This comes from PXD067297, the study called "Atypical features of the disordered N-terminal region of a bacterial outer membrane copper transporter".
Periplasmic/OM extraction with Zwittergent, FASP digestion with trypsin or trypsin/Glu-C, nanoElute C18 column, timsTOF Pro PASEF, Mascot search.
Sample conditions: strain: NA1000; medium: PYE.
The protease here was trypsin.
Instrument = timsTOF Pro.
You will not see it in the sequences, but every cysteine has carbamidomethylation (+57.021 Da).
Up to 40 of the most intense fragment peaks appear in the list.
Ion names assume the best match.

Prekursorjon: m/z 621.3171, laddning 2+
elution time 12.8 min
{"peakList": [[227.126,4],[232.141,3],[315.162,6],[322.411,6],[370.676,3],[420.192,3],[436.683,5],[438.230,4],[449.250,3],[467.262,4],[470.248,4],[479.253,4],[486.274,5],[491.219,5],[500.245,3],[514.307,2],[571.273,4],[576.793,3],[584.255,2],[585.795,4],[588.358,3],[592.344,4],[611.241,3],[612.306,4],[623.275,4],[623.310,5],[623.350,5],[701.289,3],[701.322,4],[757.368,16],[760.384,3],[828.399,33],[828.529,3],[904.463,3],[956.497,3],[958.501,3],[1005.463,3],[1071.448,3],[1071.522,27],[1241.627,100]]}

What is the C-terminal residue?
The residue is arginine (R).

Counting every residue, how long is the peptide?
11 residues long.

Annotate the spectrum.
p at 1241.63, y7 at 828.40, y9 at 1071.52, y6 at 757.37, y10^2+ at 585.80, b5-18 at 467.26, p-18^2+ at 612.31, internal AGQY at 420.19, y8 at 956.50, y6-17^2+ at 370.68, b9 at 904.46, y10-18^2+ at 576.79

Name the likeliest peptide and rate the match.
AVDKAGQYAYR
How sure: 99%

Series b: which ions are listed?
b9.

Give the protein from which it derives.
Large ribosomal subunit protein bL20 (rplT, B8H308), residues 38 to 48.

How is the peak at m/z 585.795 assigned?
m/z 585.795 is labelled y10^2+, which refers to the last 10 residues (VDKAGQYAYR), charge 2+.

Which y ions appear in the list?
y6, y7, y8, y9 and y10.